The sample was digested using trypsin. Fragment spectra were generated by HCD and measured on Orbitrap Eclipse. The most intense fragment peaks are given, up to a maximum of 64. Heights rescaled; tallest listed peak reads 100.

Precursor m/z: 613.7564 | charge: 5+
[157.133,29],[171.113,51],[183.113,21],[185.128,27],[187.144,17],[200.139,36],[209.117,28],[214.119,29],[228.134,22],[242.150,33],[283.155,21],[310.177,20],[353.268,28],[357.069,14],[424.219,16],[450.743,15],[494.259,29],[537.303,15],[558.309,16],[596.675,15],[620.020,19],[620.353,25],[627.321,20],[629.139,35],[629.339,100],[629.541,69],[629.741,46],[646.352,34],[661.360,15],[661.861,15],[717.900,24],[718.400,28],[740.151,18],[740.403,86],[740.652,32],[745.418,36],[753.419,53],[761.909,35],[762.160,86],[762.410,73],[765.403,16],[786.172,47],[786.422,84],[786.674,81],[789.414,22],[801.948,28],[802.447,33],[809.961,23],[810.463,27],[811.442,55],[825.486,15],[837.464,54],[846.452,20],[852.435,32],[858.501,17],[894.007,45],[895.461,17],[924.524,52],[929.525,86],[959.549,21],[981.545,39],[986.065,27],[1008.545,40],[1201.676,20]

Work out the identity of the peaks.
646.352 y5 | 745.418 y6 +V | 858.501 y7 +L | 959.549 y8 +T | 1201.676 y10 +EL | 801.948 y13(2+) +C(cam)IK | 837.464 y14(2+) +A | 894.007 y15(2+) +L | 929.525 y16(2+) +A | 620.020 y16(3+) | 986.065 y17(2+) +I | 171.113 b2 +GL | 242.150 b3 +A | 981.545 b9 | 620.353 y16(3+) iso1 | 802.447 y13(2+) iso1

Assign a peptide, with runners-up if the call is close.
GLAILRNENIIALAC(cam)IKELTLVQDQKK (99%)